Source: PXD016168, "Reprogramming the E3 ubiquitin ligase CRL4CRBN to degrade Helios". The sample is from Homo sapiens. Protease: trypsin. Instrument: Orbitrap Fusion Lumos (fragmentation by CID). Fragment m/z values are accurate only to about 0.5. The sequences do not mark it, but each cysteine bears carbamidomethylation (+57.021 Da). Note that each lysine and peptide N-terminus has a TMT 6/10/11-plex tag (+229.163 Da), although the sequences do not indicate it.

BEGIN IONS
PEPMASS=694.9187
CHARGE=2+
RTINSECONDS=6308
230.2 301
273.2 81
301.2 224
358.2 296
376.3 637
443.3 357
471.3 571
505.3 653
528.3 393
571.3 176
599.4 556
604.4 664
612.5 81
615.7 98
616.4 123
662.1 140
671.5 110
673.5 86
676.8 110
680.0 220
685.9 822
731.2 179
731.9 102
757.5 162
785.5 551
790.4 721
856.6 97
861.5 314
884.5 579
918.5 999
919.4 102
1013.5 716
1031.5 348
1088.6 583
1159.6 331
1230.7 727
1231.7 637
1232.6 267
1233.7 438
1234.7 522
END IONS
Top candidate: AGLGAWVEK
Confidence: 99%
Other possibilities: n/a
Molecular formula: C59[13C]8H107N13[15N]2O16
Calculated mass: 1387.8229 Da
Intensity explained: 70%
Bond coverage: 8 of 8
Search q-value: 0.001
Organism: Homo sapiens
Peak annotations: 376.3 -> y_1 | 505.3 -> y_2 | 604.4 -> y_3 | 790.4 -> y_4 | 861.5 -> y_5 | 918.5 -> y_6 | 1031.5 -> y_7 | 1088.6 -> y_8 | 301.2 -> b_1 | 358.2 -> b_2 | 471.3 -> b_3 | 528.3 -> b_4 | 599.4 -> b_5 | 785.5 -> b_6 | 884.5 -> b_7 | 1013.5 -> b_8 | 273.2 -> a_1 | 443.3 -> a_3 | 571.3 -> a_5 | 757.5 -> a_6 | 856.6 -> a_7 | 685.9 -> precursor-H2O++ | 919.4 -> y_6 M+1